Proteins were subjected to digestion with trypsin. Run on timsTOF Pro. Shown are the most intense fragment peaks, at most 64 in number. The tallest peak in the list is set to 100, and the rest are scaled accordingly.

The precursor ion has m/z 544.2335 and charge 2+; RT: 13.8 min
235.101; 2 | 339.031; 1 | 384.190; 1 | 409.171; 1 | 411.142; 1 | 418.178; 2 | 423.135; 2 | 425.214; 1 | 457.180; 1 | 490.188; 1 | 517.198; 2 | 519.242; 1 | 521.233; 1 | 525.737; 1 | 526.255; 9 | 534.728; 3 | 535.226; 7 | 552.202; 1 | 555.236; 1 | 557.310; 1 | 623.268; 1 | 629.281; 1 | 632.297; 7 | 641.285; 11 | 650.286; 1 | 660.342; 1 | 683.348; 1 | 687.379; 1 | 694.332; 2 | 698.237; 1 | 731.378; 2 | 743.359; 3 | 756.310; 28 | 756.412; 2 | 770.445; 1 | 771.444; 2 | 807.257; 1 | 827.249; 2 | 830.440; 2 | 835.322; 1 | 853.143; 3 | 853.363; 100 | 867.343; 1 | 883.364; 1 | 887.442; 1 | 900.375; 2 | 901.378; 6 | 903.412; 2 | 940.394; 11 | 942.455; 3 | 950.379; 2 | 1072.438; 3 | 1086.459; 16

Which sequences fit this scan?
FSPDDTYSR
Posterior probability: 99%
Alternative assignments: none found

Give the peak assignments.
[(418.178, "y7-18^2"), (425.214, "y3"), (526.255, "y4"), (535.226, "prec-18^2"), (623.268, "y5-18"), (641.285, "y5"), (756.310, "y6"), (853.363, "y7"), (940.394, "y8")]

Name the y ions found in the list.
y3, y4, y5, y6, y7 and y8.

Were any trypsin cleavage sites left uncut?
The peptide contains none.

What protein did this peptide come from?
H/ACA ribonucleoprotein complex subunit NOP10 (PDIGIT_LOCUS3050, A0A9W4XFP7), residues 34 to 42.

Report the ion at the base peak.
The m/z 853.363 peak is y7, meaning the last 7 residues (PDDTYSR), charge 1+.